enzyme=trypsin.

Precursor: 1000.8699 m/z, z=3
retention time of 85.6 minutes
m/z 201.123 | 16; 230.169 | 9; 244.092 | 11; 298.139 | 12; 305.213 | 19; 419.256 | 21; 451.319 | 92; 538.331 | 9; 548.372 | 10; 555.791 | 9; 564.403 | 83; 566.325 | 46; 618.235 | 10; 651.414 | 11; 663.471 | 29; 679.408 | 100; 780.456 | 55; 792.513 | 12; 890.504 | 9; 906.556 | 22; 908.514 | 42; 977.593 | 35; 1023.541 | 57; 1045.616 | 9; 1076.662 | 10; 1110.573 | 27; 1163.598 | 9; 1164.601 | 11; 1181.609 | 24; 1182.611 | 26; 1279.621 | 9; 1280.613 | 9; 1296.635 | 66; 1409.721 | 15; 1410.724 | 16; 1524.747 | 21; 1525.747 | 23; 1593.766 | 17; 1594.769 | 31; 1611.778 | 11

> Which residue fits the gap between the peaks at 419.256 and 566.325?
The separation is 147.069, consistent with phenylalanine (F) at residue mass 147.068.

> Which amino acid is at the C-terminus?
That is lysine (K).

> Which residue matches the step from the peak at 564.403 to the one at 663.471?
Spacing 99.068 -> valine (V), residue mass 99.068.

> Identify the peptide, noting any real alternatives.
[+304.2071]-NFLTQDSADLDSIEAVANEVLK[+304.2071]
Estimated confidence: 99%

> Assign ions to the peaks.
201.123 internal SI | 244.092 internal QD | 305.213 cleaved tag | 419.256 b1 | 451.319 y1 | 538.331 a2 | 564.403 y2 | 566.325 b2 | 651.414 a3 | 663.471 y3 | 679.408 b3 | 780.456 b4 | 792.513 y4 | 890.504 b5-H2O | 906.556 y5 | 908.514 b5 | 977.593 y6 | 1023.541 b6 | 1076.662 y7 | 1110.573 b7 | 1163.598 b8-H2O | 1164.601 b8-H2O isotope | 1181.609 b8 | 1182.611 b8 isotope | 1279.621 b9-NH3 | 1280.613 b9-NH3 isotope | 1296.635 b9 | 1409.721 b10 | 1410.724 b10 isotope | 1524.747 b11 | 1525.747 b11 isotope | 1593.766 b12-H2O | 1594.769 b12-H2O isotope | 1611.778 b12

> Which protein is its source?
Laminin subunit beta-1 (LAMB1, P07942), residues 1509 to 1530.